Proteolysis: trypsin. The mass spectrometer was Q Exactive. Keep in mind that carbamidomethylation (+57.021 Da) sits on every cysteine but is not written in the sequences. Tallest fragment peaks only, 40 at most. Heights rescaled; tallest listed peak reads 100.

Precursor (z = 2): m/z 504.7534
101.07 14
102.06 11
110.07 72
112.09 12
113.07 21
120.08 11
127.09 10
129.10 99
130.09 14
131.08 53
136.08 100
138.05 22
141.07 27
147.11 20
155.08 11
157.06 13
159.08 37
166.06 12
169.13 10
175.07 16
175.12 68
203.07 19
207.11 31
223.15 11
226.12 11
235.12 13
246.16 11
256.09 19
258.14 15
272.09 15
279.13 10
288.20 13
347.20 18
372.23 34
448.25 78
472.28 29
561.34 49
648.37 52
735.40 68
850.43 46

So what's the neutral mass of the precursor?
With 1.00728 as the proton mass, (m/z − 1.00728) × 2 = 1007.492 Da.

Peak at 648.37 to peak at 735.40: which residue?
That is a gap of 87.03, so it matches serine (S) (residue mass 87.03).

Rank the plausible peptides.
ASDSSITTAR
Assignment confidence: near certain, 99%
Other contenders: -

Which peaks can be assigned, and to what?
- imm(R-NH3), 112.09
- a2, 131.08
- b2-H2O, 141.07
- internal-SS-H2O, 157.06
- b2, 159.08
- internal-SS, 175.07
- y1, 175.12
- internal-SD, 203.07
- y2, 246.16
- b3-H2O, 256.09
- y3, 347.20
- y4, 448.25
- y5, 561.34
- y6, 648.37
- y7, 735.40
- y8, 850.43

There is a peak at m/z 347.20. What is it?
The peak at m/z 347.20 is the ion y3, which here means the last 3 residues (TAR), charge 1+.

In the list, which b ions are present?
b2.